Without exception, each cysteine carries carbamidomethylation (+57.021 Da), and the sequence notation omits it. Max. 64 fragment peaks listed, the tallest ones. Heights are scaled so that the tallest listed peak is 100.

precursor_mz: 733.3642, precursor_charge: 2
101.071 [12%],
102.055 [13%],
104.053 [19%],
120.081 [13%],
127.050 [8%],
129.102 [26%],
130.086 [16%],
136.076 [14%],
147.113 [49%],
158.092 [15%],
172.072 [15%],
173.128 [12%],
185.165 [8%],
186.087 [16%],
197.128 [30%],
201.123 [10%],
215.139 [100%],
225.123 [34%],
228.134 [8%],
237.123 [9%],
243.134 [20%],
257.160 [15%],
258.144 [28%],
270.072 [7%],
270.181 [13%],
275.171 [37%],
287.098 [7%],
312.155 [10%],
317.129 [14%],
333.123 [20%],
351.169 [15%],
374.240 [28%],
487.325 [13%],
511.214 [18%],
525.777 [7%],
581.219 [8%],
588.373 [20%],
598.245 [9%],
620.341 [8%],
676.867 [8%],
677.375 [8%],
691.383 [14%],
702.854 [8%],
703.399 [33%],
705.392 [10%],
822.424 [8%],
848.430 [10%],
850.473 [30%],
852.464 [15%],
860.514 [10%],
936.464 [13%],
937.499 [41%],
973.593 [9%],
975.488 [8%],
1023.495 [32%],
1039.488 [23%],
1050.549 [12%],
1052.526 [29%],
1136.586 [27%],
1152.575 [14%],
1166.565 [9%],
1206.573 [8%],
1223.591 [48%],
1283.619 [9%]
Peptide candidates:
1. ELGNDSFDTLVQK, 0.99
Molecular formula: C63H100N16O24
Precursor error: +2.9 ppm
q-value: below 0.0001
Precursor neutral mass: 1464.714 Da
Order not shown by the fragments: E1-L2
Ion assignments: 147.113 -> y(1)+ +K; 275.171 -> y(2)+ +Q; 374.240 -> y(3)+ +V; 487.325 -> y(4)+ +L; 588.373 -> y(5)+ +T; 703.399 -> y(6)+ +D; 850.473 -> y(7)+ +F; 937.499 -> y(8)+ +S; 1052.526 -> y(9)+ +D; 1166.565 -> y(10)+ +N; 1223.591 -> y(11)+ +G; 243.134 -> b(2)+ +EL; 129.102 -> y(1)-H2O+; 130.086 -> y(1)-NH3+; 257.160 -> y(2)-H2O+; 258.144 -> y(2)-NH3+; 1206.573 -> y(11)-NH3+; 225.123 -> b(2)-H2O+; 511.214 -> b(5)-H2O+; 598.245 -> b(6)-H2O+; 102.055 -> a(1)+; 215.139 -> a(2)+; 172.072 -> internal GN; 228.134 -> internal VQ; 287.098 -> internal GND; 101.071 -> imm. Q; 120.081 -> imm. F

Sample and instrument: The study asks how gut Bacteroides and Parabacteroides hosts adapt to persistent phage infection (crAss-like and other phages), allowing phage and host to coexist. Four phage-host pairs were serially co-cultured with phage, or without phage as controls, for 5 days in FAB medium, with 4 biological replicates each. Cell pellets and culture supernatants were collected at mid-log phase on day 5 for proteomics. The proteins had been digested by trypsin. Precursors were fragmented using HCD; instrument: Orbitrap Exploris 480.